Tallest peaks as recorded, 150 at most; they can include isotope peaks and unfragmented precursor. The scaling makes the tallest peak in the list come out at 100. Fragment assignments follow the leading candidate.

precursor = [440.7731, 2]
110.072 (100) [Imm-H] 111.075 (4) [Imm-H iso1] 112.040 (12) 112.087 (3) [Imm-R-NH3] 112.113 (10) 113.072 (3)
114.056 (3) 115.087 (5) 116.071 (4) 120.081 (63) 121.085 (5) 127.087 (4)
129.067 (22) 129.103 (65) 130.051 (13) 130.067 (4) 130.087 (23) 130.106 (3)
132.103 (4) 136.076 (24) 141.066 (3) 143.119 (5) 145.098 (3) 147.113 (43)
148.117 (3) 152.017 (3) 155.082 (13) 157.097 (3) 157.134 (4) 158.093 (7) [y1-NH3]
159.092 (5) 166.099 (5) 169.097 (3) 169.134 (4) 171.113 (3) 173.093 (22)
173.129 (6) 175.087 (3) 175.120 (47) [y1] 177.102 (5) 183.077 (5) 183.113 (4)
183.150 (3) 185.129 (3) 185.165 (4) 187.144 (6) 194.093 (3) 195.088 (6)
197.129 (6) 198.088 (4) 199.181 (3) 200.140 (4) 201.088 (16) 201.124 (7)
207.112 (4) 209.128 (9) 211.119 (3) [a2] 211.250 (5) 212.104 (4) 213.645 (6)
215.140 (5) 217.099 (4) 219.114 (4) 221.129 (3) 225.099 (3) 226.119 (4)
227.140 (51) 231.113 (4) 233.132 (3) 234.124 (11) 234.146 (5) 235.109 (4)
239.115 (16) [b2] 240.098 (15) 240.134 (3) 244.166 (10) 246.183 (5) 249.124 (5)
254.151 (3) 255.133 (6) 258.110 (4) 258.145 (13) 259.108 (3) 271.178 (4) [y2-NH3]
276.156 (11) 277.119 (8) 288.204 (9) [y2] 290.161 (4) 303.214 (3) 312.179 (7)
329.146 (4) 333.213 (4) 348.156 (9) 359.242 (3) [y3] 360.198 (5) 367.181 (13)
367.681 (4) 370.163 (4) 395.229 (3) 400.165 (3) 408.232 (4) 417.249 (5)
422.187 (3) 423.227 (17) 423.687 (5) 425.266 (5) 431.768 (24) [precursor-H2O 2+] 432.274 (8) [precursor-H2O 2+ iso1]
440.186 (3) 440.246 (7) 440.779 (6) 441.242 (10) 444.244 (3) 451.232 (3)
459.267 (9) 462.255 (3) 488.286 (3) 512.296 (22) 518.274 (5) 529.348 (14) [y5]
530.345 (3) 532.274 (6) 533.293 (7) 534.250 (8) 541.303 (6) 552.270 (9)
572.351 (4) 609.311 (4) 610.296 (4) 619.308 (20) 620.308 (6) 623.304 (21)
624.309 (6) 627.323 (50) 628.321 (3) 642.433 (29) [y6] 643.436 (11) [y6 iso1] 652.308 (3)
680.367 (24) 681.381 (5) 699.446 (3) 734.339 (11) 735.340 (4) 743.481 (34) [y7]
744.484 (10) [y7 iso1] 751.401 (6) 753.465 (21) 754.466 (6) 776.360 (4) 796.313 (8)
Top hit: HTLGLALR
P(correct): 0.98
Mods: none; Mass error: +3.0 ppm; Intensity explained: 23%; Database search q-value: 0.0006; Protein: Protein disulfide-isomerase A2 (PDIA2, Q13087); Residues: 50-57; Protein's organism: Homo sapiens; Observed mass: 879.532 Da

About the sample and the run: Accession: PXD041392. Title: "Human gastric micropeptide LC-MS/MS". Derived from Homo sapiens. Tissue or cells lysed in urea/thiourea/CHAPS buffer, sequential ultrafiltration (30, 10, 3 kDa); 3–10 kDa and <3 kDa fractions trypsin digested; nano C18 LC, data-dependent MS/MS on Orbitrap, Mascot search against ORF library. The proteins underwent trypsin digestion. Mass spectrometer: Orbitrap Fusion Lumos. Fragmentation method: HCD.